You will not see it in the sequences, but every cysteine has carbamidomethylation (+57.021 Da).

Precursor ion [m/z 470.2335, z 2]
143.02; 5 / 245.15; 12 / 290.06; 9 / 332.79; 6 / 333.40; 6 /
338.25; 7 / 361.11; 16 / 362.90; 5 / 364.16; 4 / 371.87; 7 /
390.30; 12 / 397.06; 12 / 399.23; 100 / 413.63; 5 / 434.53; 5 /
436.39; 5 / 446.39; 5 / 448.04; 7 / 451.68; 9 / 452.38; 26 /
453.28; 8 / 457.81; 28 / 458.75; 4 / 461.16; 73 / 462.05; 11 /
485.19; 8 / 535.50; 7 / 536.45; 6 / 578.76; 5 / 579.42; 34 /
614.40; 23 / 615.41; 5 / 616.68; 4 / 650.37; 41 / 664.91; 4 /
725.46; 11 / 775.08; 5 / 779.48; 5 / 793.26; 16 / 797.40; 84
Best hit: AAFATEAMK, 99%
PTMs: none
Monoisotopic mass: 938.4532 Da
Mass error: -0.8 ppm
Source protein: Glucose-methanol-choline oxidoreductase N-terminal domain-containing protein (BN1708_009654, A0A0G4KJM9)
Residues: 518-526
Neutral mass: 938.452 Da
Identified fragments: 143.02 (b2) | 290.06 (b3) | 361.11 (b4) | 390.30 (y7-H2O^2) | 399.23 (y7^2) | 461.16 (precursor-H2O^2) | 579.42 (y5) | 650.37 (y6) | 793.26 (b8) | 797.40 (y7)

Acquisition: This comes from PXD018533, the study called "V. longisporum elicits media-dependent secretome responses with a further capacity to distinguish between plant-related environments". Source species: Verticillium longisporum. Conditions of this sample: strain: Vl43; material: culture supernatant (exoproteome); medium: simulated xylem medium; time: 4 days in test medium after 4 days pre-culture. Cleaved with trypsin. Acquisition details: instrument LTQ Orbitrap Velos, fragmentation CID. Fragments were measured at unit resolution, so match them within 0.5 m/z.